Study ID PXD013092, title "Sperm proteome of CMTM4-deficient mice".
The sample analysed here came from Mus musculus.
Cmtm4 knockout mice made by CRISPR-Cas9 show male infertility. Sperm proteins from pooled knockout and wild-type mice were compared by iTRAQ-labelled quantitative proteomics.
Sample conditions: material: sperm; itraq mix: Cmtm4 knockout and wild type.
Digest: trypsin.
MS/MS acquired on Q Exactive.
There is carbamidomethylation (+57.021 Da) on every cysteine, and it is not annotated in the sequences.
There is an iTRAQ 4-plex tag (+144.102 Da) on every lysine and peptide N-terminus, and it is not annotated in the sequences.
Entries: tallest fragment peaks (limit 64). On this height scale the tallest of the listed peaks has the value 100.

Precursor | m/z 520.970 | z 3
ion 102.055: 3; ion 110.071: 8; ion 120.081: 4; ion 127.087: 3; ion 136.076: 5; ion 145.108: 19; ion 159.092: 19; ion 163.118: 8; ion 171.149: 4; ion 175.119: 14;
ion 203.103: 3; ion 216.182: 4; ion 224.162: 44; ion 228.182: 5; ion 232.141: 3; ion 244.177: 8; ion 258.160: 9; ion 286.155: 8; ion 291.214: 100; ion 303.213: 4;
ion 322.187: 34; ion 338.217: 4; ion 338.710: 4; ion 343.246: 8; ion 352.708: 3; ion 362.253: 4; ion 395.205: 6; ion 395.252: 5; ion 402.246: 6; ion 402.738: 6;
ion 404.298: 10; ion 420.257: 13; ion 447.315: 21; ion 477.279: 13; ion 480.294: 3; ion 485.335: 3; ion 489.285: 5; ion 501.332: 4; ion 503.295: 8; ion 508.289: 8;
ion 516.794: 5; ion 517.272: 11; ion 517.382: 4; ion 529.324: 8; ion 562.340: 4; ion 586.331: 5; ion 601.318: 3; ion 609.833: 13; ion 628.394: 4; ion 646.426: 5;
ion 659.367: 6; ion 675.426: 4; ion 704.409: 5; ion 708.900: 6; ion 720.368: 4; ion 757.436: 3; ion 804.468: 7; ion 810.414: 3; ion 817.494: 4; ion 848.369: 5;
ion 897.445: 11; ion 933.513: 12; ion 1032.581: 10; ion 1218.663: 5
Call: VVWVEEIDKR (0.50); else VVWVEELDKR (0.50)
The I/L forms fit the peaks equally well.
Neutral mass: 1559.888 Da
Fragment matches for the leading candidate: 224.162 (y2(2+)); 447.315 (y2); 159.092 (Imm-W); 145.108 (tag ion); 175.119 (y1); 609.833 (y8(2+)); 933.513 (y6); 1032.581 (y7); 244.177 (b1); 343.246 (b2); 529.324 (b3); 804.468 (y5); 659.367 (y9(2+)); 402.738 (y5(2+)); 516.794 (y7(2+)); 1218.663 (y8); 216.182 (a1); 628.394 (b4); 562.340 (y3); 675.426 (y4); 501.332 (a3); 338.217 (y4(2+)); 601.318 (y8-NH3(2+)); 102.055 (Imm-E); 757.436 (b5)